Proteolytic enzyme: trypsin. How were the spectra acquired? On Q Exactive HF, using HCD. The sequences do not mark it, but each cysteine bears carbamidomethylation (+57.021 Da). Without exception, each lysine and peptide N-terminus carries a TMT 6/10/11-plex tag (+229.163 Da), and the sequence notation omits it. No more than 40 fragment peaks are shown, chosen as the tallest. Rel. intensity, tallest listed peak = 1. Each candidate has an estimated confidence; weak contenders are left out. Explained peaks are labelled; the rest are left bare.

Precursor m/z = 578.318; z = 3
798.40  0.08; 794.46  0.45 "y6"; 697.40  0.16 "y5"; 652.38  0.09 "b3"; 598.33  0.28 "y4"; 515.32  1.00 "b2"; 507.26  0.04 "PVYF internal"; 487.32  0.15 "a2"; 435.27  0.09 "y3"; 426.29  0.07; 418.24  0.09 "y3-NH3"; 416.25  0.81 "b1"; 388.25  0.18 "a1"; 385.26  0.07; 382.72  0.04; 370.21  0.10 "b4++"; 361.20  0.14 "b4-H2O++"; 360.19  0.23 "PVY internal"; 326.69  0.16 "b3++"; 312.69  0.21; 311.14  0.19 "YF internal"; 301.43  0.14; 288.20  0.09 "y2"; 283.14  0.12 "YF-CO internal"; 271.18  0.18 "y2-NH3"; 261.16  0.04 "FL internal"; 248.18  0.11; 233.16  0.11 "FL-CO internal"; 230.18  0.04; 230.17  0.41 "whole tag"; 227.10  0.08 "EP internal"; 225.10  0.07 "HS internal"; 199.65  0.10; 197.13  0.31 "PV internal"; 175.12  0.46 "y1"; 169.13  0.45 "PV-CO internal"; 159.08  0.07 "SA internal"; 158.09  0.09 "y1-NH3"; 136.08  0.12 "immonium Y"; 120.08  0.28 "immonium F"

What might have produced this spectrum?
WVHSAEPVYFLR - 99%

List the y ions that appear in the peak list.
y1, y2, y3, y4, y5 and y6.

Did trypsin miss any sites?
None.

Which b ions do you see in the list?
b1, b2, b3 and b4.

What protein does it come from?
Immunoglobulin superfamily member 21 (Igsf21, Q7TNR6), residues 277 to 288.